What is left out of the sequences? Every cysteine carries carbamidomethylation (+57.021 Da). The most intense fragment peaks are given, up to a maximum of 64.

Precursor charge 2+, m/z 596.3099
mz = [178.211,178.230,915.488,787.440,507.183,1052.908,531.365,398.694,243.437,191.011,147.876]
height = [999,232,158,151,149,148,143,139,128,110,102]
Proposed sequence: FEQLK(+114.04)QER
Reliability: probable, 90%
Other possibilities: none in contention
Mods: a diglycine remnant of ubiquitin on K5; Molecular formula: C51H82N16O17; Error: +0.7 ppm; Share of listed intensity explained: 13%; Bonds covered: 2 of 7; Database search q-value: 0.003; Protein: Polyadenylate-binding protein 4 (PABPC4, Q13310); Taxon: Homo sapiens; Measured neutral mass: 1190.605 Da; Order taken from the database: F1-E2, L4-R8
Fragment annotation:
787.440: y5
915.488: y6 +Q

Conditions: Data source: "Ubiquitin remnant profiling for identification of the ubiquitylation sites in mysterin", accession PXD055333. The sample was obtained from Homo sapiens. Recorded for this sample: strain: HEK293T; material: cells; genotype: mysterin ATPase mutant (K2426A/K2775A) overexpression; extract: K-ε-GG ubiquitin remnant peptide enrichment. The enzyme used for digestion was trypsin. Note that the data were acquired on Orbitrap Fusion Lumos with HCD fragmentation.